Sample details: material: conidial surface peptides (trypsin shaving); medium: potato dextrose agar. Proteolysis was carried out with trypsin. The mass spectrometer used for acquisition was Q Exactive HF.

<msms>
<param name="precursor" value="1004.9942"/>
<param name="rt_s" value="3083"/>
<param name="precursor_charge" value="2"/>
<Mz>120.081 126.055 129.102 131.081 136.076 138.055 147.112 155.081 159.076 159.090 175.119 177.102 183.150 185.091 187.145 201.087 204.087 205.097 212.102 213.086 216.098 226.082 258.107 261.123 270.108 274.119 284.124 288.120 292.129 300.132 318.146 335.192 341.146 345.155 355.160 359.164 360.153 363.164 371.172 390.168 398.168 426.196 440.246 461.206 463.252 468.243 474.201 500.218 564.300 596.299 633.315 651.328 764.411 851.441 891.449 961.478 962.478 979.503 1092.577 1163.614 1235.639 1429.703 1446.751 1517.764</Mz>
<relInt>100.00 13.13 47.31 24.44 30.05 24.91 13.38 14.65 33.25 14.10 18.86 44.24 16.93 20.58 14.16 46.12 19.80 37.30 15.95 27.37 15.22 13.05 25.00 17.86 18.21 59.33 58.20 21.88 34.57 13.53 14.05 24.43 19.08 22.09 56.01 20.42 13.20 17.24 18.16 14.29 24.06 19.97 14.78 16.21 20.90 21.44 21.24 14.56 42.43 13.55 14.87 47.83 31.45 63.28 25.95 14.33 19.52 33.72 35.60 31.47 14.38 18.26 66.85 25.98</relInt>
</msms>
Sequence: GFSAEAPDAAIQSLSTQSTK (secure, 99%)
Modified residues: none; Molecular formula: C85H137N23O33; Calculated mass: 2007.9749 Da; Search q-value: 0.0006; Residues whose order the peaks leave open: G1-F2, P7-A9, S18-T19
Peak annotations: {"immonium F": 120.081, "y1-H2O": 129.102, "internal SA-CO": 131.081, "y1": 147.112, "internal SA": 159.076, "a2": 177.102, "internal PD-CO": 185.091, "internal AE": 201.087, "b2": 205.097, "internal PD": 213.086, "internal QS": 216.098, "internal DAA": 258.107, "internal SAE-H2O": 270.108, "b3-H2O": 274.119, "internal APD": 284.124, "internal SAE": 288.120, "b3": 292.129, "y3": 335.192, "b4-H2O": 345.155, "internal APDA": 355.160, "b4": 363.164, "y4": 463.252, "internal PDAAI": 468.243, "b5-H2O": 474.201, "y5": 564.300, "internal PDAAIQ": 596.299, "y6-H2O": 633.315, "y6": 651.328, "y7": 764.411, "y8": 851.441, "y9-H2O": 961.478, "y9-NH3": 962.478, "y9": 979.503, "y10": 1092.577, "y11": 1163.614, "y14-NH3": 1429.703, "y14": 1446.751, "y15": 1517.764}